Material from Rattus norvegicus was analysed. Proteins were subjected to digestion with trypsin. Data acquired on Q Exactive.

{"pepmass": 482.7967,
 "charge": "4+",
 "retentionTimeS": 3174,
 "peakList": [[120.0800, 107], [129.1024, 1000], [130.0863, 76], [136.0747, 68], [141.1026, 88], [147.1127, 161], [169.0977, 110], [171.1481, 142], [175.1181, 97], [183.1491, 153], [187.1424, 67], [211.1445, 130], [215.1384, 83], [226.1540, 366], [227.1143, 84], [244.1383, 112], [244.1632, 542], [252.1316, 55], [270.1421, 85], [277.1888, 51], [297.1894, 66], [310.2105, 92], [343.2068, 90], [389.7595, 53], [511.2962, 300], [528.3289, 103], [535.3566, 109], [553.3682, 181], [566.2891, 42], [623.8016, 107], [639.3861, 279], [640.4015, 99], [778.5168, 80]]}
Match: SRVPAKPATLEPKPIVPK (high, 90%)
PTMs: none
Chemical formula: C89H154N24O23
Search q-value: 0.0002
From protein: Junctophilin-2 (Jph2, Q2PS20)
Order not fixed by the main ion series: S1-R2, P4-A5, P7-E11, P12-K13, P14-V16
Fragment annotation:
y1	147.1127
y2	244.1632
y5	553.3682
y5²⁺	277.1888
y7	778.5168
y7²⁺	389.7595
b2	244.1383
b3	343.2068
b5	511.2962
b6	639.3861
y1-H2O	129.1024
y1-NH3	130.0863
y2-H2O	226.1540
b2-NH3	227.1143
int. PAT-H2O	252.1316
int. PAT	270.1421
int. PAK	297.1894
int. PIV	310.2105
int. PKPIV	535.3566